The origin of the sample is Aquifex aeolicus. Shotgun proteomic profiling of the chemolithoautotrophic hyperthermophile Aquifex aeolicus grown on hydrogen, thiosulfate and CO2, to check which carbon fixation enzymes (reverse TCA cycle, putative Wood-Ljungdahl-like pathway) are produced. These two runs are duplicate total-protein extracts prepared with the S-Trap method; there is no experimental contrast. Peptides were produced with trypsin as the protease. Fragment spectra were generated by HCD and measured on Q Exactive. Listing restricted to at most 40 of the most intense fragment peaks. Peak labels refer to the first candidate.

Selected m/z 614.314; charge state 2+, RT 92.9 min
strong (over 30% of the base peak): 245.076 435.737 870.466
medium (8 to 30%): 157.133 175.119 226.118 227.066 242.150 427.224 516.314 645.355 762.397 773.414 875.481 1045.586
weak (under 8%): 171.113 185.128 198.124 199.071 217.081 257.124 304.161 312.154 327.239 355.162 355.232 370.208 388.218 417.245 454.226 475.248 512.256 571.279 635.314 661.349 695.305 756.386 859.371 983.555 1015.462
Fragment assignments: y7 870.466 | y7^2 435.737 | b2 245.076 | y5 645.355 | y6 773.414 | int PQ 226.118 | b2-H2O 227.066 | y7-NH3^2 427.224 | y1 175.119 | y4 516.314 | y3 417.245 | int PQE 355.162 | a2 217.081 | y6-NH3 756.386 | int DIPQ 454.226 | y2 304.161 | y8 983.555 | int PQ-CO 198.124
Potential peptides:
* EDIPQEVLER (0.99)
Modifications: none; Share of listed intensity explained: 73%; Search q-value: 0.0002; Protein's organism: Aquifex aeolicus; Precursor neutral mass: 1226.613 Da; Cleavage: one end was not made by the enzyme